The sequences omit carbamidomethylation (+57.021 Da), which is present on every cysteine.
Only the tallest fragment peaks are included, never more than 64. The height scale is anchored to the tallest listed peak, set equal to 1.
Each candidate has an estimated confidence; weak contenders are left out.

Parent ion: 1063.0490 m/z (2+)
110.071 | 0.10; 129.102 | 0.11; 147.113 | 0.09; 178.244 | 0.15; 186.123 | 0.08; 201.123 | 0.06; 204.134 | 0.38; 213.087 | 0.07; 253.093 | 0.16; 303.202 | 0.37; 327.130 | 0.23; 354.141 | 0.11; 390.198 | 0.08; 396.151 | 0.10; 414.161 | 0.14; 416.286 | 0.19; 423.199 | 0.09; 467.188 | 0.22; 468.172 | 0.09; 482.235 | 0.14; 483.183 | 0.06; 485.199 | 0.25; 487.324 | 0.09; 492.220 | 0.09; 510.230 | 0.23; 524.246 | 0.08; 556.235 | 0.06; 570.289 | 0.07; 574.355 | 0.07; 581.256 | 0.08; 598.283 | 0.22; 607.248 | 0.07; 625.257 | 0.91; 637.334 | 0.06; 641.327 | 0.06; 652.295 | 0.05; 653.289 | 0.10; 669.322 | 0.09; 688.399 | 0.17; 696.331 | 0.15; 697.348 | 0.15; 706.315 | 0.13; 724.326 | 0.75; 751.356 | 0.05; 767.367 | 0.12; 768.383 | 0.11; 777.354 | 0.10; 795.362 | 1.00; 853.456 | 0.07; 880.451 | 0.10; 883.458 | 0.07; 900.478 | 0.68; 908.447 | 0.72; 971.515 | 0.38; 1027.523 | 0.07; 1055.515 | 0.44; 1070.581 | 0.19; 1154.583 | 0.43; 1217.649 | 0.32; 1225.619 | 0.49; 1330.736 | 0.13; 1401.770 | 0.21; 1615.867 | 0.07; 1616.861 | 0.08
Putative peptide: AAETHDVAIFVAPDNSAIVGK (very strong)
Modifications: none; Theoretical neutral mass: 2124.0851 Da; Precursor mass error: -0.8 ppm; Bonds covered: 16 of 20; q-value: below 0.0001; Measured neutral mass: 2124.083 Da; Order not fixed by the main ion series: A2-H5, P13-D14
Labelled peaks: H immonium = 110.071 | y1-H2O = 129.102 | y1 = 147.113 | y2-H2O = 186.123 | y2 = 204.134 | int(PD) = 213.087 | int(HD) = 253.093 | y3 = 303.202 | int(PDN) = 327.130 | int(THD) = 354.141 | int(PDNS) = 414.161 | y4 = 416.286 | int(HDVA) = 423.199 | a5 = 482.235 | int(ETHD) = 483.183 | int(PDNSA) = 485.199 | y5 = 487.324 | b5-H2O = 492.220 | b5 = 510.230 | y6 = 574.355 | int(PDNSAI) = 598.283 | b6-H2O = 607.248 | b6 = 625.257 | y7 = 688.399 | a7 = 696.331 | b7-H2O = 706.315 | b7 = 724.326 | b15-H2O++ = 767.367 | b8-H2O = 777.354 | b8 = 795.362 | a9 = 880.451 | y9-NH3 = 883.458 | y9 = 900.478 | b9 = 908.447 | y10 = 971.515 | y20++ = 1027.523 | b10 = 1055.515 | y11 = 1070.581 | b11 = 1154.583 | y12 = 1217.649 | b12 = 1225.619 | y13 = 1330.736 | y14 = 1401.770 | y16 = 1615.867 | y16 iso1 = 1616.861

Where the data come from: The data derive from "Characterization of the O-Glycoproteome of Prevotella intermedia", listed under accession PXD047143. Taxon: Prevotella intermedia ATCC 25611 = DSM 20706. Sample conditions: strain: ATCC 25611. The protease used was trypsin. Instrument | Orbitrap Fusion Lumos.